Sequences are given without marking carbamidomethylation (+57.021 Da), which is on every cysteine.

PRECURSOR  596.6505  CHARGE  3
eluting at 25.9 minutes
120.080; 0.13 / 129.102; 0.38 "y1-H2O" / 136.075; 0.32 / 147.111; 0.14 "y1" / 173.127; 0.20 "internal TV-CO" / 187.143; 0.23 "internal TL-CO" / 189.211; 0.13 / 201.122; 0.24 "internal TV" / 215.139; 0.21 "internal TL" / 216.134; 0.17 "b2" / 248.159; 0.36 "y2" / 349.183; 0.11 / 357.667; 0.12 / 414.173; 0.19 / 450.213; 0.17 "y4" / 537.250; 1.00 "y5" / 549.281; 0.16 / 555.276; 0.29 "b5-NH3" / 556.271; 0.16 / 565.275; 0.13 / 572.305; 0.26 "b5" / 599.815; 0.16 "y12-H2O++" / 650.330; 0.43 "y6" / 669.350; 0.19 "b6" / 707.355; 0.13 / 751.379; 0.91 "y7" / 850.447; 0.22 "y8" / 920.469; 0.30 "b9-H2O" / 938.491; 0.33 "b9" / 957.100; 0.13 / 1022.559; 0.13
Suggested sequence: SKIENPPATVTLSSDTK
Conf.: near certain
Mods: none; Molecular formula: C76H130N20O29; Cleavages seen: 10 of 16; Protein: Mitotic checkpoint serine/threonine-protein kinase bub-1 (bub-1, Q21776); Residues: 317-333; Protein's organism: Caenorhabditis elegans; Observed mass: 1786.930 Da; Order not shown by the fragments: S1-K2, I3-N5, P7-T9, S14-D15

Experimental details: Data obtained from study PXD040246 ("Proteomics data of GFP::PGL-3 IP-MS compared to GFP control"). The sample is from Caenorhabditis elegans. Recorded for this sample: material: embryos; treatment: heat stress (26 °C); extract: GFP-Trap immunoprecipitation. Protein cleavage by trypsin. Spectra from Orbitrap Exploris 480, fragmentation method HCD.